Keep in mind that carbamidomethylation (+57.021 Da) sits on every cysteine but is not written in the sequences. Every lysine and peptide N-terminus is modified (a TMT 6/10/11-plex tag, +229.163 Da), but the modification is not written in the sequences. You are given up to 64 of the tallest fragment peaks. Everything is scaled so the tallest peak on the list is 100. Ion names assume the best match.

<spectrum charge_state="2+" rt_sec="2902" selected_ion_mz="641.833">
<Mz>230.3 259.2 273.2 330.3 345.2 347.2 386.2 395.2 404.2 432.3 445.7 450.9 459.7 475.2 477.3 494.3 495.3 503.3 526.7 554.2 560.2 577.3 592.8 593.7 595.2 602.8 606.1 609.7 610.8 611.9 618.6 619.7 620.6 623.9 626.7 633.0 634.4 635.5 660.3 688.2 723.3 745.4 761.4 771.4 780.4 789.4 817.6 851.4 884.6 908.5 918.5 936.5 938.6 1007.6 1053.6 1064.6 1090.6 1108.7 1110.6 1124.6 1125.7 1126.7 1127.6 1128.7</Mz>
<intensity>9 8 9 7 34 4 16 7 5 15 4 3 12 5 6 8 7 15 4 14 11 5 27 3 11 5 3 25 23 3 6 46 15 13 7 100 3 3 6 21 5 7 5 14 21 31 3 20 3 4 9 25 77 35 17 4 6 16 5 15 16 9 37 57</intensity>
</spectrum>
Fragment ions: y3 +ATR = 347.2 | y4 +F = 494.3 | y5 +T = 595.2 | y6 +Q = 723.3 | y7 +G = 780.4 | y8 +A = 851.4 | y9 +S = 938.6 | b1 +D = 345.2 | b2 +S = 432.3 | b3 +A = 503.3 | b6 +GQT = 789.4 | b7 +F = 936.5 | b8 +A = 1007.6 | b9 +T = 1108.7 | y2-NH3 = 259.2 | y3-NH3 = 330.3 | y4-NH3 = 477.3 | y5-H2O = 577.3 | b6-H2O = 771.4 | b7-H2O = 918.5 | b9-H2O = 1090.6 | a2 = 404.2 | a3 = 475.2 | a7 = 908.5 | precursor-H2O²⁺ = 633.0
First choice: DSAGQTFATR, probability 0.99
Modified residues: only the fixed ones | Elemental formula: C51[13C]4H88N15[15N]O19 | Bond coverage: 9 of 9 | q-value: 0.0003 | From protein: 40S ribosomal protein S4 (PAPYR_1724, A0ABQ8UVP0) | Location: 212-221

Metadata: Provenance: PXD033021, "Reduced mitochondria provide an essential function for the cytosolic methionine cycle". The sample was sourced from Paratrimastix pyriformis. Conditions of this sample: material: cells; tmt channels: differential centrifugation subcellular fractions (LOPIT). Peptides were produced with trypsin as the protease. The peptide ions were fragmented by CID; the mass spectrometer was Orbitrap Fusion. MS2 resolution: low (0.5 m/z tolerance).